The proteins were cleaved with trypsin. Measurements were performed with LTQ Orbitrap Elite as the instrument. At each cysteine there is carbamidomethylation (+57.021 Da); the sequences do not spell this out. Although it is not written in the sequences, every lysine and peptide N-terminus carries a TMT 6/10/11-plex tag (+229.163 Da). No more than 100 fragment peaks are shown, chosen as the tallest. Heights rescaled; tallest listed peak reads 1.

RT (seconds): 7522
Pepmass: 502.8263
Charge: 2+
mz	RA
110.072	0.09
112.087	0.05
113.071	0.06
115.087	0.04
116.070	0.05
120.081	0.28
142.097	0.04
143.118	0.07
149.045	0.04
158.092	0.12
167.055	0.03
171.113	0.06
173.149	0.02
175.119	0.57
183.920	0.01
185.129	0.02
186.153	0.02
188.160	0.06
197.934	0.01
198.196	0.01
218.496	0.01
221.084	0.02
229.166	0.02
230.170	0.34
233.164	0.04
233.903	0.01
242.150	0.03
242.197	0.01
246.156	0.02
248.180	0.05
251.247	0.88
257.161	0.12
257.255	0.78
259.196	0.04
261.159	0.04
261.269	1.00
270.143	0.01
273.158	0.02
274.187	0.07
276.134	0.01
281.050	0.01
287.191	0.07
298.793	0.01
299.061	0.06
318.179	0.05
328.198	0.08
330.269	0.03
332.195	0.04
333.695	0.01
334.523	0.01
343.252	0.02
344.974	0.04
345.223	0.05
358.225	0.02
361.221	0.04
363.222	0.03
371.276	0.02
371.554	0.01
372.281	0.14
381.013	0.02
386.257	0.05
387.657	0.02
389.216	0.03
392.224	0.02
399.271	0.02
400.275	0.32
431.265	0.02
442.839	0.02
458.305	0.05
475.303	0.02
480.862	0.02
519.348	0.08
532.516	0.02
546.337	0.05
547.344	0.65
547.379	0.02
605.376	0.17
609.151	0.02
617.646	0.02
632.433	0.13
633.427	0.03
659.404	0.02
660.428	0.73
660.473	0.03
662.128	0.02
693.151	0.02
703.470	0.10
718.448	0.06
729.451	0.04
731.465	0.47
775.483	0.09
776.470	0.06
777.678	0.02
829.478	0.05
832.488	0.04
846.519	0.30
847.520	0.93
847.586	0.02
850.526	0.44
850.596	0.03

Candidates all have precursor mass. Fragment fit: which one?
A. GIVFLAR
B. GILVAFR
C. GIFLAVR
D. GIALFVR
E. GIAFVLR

Choice C (GIFLAVR). Count the b and y ions that match: 6 for A, 5 for B, 10 for C, 7 for D and 5 for E.

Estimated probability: 99%
Peak labels: imm R-NH3 = 112.087, imm F = 120.081, y(1)-NH3 = 158.092, y(1) = 175.119, tag ion = 230.170, y(2)-NH3 = 257.161, a(1) = 259.196, y(2) = 274.187, b(1) = 287.191, y(3)-NH3 = 328.198, FLA internal = 332.195, y(3) = 345.223, a(2) = 372.281, b(2) = 400.275, FLAV internal = 431.265, y(4) = 458.305, a(3) = 519.348, b(3) = 547.344, y(5) = 605.376, a(4) = 632.433, b(4) = 660.428, a(5) = 703.470, b(5) = 731.465